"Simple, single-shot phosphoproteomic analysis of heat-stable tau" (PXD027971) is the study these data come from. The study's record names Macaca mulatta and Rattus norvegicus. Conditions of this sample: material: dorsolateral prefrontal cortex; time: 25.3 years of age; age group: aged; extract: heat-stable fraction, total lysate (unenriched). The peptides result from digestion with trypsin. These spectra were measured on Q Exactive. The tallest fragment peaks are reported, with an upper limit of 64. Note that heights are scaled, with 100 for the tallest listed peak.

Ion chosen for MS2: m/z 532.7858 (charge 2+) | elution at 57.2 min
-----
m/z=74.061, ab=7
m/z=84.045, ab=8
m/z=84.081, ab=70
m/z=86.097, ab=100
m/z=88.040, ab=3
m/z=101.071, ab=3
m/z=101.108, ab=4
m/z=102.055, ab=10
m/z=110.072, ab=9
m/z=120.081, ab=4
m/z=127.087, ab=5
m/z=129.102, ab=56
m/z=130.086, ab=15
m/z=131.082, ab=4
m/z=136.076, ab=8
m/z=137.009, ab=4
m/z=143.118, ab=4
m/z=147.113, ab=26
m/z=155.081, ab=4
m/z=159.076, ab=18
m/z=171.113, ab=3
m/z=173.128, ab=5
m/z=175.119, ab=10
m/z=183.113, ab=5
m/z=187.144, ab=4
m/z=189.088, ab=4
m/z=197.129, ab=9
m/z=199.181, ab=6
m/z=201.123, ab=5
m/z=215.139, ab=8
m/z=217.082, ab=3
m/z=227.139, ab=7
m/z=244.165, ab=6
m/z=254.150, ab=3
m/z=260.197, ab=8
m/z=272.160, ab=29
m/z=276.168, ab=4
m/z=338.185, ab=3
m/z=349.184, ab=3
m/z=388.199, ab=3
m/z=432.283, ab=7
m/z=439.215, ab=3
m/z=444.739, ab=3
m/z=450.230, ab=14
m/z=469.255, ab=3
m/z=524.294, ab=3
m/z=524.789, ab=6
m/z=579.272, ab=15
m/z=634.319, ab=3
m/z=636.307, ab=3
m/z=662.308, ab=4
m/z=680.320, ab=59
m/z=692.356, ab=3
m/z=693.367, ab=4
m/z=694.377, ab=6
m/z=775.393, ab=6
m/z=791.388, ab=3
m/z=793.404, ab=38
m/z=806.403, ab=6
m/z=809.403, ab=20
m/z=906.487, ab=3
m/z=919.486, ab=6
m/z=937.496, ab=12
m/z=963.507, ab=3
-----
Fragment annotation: 175.119 y1 | 349.184 y3 | 450.230 y4 | 579.272 y5 | 680.320 y6 | 793.404 y7 | 906.487 y8 | 963.507 y9 | 159.076 b2 | 272.160 b3 | 662.308 y6-H2O | 775.393 y7-H2O | 388.199 y7-H2O++ | 444.739 y8-H2O++ | 254.150 b3-H2O | 74.061 a1 | 131.082 a2 | 244.165 a3 | 143.118 int GL-CO | 171.113 int GL | 187.144 int LT-CO | 189.088 int TS | 197.129 int LT-H2O | 215.139 int LT | 84.045 Imm-E-H2O | 86.097 Imm-L/I | 102.055 Imm-E
Candidate: TGLLTETSSR (confidence 0.90)
Formula: C43H77N13O18; Calculated mass: 1063.5510 Da; Error: +5.7 ppm; Share of listed intensity explained: 52%; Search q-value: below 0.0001; Neutral mass: 1063.557 Da